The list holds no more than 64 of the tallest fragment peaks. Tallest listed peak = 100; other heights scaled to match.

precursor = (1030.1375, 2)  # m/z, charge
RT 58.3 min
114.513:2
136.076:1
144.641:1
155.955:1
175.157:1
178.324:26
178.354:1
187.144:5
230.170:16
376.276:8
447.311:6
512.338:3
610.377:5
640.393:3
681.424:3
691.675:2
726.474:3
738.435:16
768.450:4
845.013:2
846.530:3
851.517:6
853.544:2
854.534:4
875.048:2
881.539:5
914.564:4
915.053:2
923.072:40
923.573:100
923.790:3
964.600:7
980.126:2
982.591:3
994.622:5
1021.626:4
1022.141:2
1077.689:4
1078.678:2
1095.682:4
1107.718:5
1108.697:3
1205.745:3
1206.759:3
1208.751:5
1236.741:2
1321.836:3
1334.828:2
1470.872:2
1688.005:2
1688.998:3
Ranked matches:
1. TIPGK[TMT6plex]QQLLIGAYAK[TMT6plex] (confidence 99%)
Elemental formula: C90[13C]8H165N21[15N]2O24; Mass error: -0.1 ppm; Share of listed intensity explained: 47%; Bonds covered: 11 of 14; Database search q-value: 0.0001; Organism: Homo sapiens; Precursor neutral mass: 2058.260 Da
Assigned peaks:
114.513:2 ?
136.076:1 imm. Y
144.641:1 ?
155.955:1 ?
175.157:1 ?
178.324:26 ?
178.354:1 ?
187.144:5 a2+
230.170:16 cleaved tag
376.276:8 y1+
447.311:6 y2+
512.338:3 internal-PGK[TMT6plex]
610.377:5 y3+
640.393:3 internal-PGK[TMT6plex]Q
681.424:3 y4+
691.675:2 ?
726.474:3 b5+
738.435:16 y5+
768.450:4 ?
845.013:2 ?
846.530:3 ?
851.517:6 y6+
853.544:2 ?
854.534:4 b6+
875.048:2 ?
881.539:5 internal-PGK[TMT6plex]QQL
914.564:4 y13-NH3++
915.053:2 ?
923.072:40 y13++
923.573:100 ?
923.790:3 ?
964.600:7 y7+
980.126:2 ?
982.591:3 b7+
994.622:5 ?
1021.626:4 prec-NH3++
1022.141:2 ?
1077.689:4 y8+
1078.678:2 ?
1095.682:4 b8+
1107.718:5 ?
1108.697:3 ?
1205.745:3 y9+
1206.759:3 y9+ isotope
1208.751:5 b9+
1236.741:2 ?
1321.836:3 b10+
1334.828:2 ?
1470.872:2 ?
1688.005:2 ?
1688.998:3 ?

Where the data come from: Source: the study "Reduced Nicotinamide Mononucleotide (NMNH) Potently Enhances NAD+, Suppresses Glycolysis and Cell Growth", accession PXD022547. The sample derives from Homo sapiens. Sample details: material: cultured cells. Proteins were digested with trypsin. The instrument in this experiment was Orbitrap Fusion Lumos; ions were fragmented by HCD.